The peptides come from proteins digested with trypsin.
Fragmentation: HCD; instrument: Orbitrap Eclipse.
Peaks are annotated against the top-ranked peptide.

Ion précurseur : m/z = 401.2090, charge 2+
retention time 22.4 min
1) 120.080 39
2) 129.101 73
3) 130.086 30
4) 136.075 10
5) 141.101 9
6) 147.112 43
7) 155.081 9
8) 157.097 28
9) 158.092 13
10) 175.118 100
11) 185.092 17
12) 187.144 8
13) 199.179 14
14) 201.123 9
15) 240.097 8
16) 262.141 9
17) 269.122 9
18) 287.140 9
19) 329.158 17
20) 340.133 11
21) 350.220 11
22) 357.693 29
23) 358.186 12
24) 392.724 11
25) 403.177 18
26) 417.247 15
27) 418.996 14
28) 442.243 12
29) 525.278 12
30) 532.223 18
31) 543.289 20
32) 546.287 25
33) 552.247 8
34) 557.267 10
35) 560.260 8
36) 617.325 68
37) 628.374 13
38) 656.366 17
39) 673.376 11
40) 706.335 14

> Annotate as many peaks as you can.
175.118 (y1 +R); 417.247 (y3 +IE); 546.287 (y4 +E); 617.325 (y5 +A); 357.693 (y6(2+) +P); 185.092 (b2 +SP); 158.092 (y1-NH3); 157.097 (a2)

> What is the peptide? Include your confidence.
SPAEIER
Certainty: confident

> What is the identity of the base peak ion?
The ion at m/z 175.118 is y1, corresponding to the last residue (R), charge 1+.

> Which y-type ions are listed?
y1, y3, y4, y5 and y6.

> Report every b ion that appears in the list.
b2.